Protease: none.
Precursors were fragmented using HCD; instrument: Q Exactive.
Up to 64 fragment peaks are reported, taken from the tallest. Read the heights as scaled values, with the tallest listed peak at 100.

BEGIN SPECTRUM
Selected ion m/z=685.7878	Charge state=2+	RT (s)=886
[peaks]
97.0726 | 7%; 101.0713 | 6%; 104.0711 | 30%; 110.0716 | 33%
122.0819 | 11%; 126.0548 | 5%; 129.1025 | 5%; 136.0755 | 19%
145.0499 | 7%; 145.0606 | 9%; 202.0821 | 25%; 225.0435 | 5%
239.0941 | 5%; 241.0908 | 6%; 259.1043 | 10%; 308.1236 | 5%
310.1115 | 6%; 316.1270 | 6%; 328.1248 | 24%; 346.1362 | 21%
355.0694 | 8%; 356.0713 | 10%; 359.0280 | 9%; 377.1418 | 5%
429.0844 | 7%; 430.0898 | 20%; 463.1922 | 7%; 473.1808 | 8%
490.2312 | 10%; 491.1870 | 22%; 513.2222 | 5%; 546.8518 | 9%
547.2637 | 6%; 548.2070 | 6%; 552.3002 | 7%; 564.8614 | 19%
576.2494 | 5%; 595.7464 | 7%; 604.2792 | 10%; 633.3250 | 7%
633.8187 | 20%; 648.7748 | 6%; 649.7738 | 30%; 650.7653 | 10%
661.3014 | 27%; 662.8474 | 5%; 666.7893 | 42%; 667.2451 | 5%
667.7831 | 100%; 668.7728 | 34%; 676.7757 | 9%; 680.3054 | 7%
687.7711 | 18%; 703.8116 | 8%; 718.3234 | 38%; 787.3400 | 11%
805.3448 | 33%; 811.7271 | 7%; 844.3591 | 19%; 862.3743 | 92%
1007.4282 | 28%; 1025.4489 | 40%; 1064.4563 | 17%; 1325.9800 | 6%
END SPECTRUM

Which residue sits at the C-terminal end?
S = serine.

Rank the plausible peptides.
  SGGGSYGSGGGGGGGRGS 0.99

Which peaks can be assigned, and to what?
136.0755 imm(Y) | 145.0606 b2 | 202.0821 b3 | 241.0908 b4-H2O | 259.1043 b4 | 308.1236 int GSY | 328.1248 b5-H2O | 346.1362 b5 | 490.2312 y6 | 491.1870 b6-H2O | 513.2222 y13^2+ | 547.2637 y7 | 548.2070 b7-H2O | 576.2494 y15-H2O^2+ | 595.7464 b16-H2O^2+ | 604.2792 y8 | 661.3014 y9 | 676.7757 precursor-H2O^2+ | 718.3234 y10 | 787.3400 y11-H2O | 805.3448 y11 | 844.3591 y12-H2O | 862.3743 y12 | 1007.4282 y13-H2O | 1025.4489 y13